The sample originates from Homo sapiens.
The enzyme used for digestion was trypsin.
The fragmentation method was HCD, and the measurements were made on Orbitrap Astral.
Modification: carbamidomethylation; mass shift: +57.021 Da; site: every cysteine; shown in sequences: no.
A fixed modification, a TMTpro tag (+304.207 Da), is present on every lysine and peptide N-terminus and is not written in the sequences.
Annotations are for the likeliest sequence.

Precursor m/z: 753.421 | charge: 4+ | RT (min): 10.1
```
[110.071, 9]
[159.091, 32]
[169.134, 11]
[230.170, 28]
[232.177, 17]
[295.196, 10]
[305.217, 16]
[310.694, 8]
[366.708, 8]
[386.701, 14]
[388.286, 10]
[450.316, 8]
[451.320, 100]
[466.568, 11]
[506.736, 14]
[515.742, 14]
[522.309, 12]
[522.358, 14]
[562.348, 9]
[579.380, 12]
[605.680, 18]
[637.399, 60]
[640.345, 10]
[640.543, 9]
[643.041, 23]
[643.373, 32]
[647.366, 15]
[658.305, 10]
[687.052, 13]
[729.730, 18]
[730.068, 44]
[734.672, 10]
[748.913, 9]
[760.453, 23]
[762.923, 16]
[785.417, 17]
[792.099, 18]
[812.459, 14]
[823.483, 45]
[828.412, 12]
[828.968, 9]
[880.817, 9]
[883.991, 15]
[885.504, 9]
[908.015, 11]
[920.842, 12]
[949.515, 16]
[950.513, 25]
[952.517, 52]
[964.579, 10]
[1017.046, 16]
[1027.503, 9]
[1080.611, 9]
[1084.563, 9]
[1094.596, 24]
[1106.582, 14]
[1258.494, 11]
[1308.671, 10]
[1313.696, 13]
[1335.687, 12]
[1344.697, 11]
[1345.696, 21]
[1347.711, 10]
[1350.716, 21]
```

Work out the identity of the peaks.
ion	m/z
Imm-W	159.091
y2-NH3²⁺	310.694
y1	451.320
int EK	562.348
b7³⁺	605.680
y2	637.399
b8³⁺	643.373
b9³⁺	687.052
b10³⁺	730.068
precursor-H2O⁴⁺	748.913
b11³⁺	792.099
y3	823.483
b7²⁺	908.015
y4	952.517
b10²⁺	1094.596
y7-NH3	1308.671

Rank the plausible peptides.
KEEEKEELMEWWK [high]